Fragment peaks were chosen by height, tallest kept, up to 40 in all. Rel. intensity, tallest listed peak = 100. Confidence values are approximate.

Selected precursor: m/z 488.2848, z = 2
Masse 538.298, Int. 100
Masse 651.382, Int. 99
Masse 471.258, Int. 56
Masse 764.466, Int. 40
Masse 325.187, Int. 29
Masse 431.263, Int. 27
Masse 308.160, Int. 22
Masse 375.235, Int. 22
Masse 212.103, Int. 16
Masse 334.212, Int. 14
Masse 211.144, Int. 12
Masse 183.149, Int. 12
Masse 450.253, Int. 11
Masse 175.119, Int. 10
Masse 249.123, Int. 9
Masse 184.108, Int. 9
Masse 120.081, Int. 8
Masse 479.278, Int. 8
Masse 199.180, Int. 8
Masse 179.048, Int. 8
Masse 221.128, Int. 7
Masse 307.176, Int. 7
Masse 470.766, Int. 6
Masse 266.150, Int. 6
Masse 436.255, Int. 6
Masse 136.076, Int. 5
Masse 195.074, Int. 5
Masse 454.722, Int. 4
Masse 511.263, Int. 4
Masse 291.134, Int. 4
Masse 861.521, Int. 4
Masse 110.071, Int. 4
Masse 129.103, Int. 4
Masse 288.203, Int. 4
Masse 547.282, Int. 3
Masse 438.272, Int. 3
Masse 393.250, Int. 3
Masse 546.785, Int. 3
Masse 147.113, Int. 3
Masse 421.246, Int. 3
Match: NPLIYSLR 0.50; NPIIYSLR 0.20; NPILYSLR 0.15; NPLLYSLR 0.15
Measured neutral mass: 974.555 Da
Fragment annotation (first sequence): 175.119 y1, 288.203 y2, 375.235 y3, 538.298 y4, 651.382 y5, 764.466 y6, 861.521 y7, 431.263 y7^2+, 212.103 b2, 325.187 b3, 438.272 b4, 195.074 b2-17, 307.176 b3-18, 308.160 b3-17, 421.246 b4-17, 184.108 a2, 479.278 prec-18^2+, 183.149 int(PL-28), 211.144 int(PL), 136.076 Imm-Y

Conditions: Recorded for this sample: run type: standard; material: synthetic tryptic peptide pool. Which instrument and fragmentation? Orbitrap Fusion ETD and HCD. The sample consists of synthetic peptides.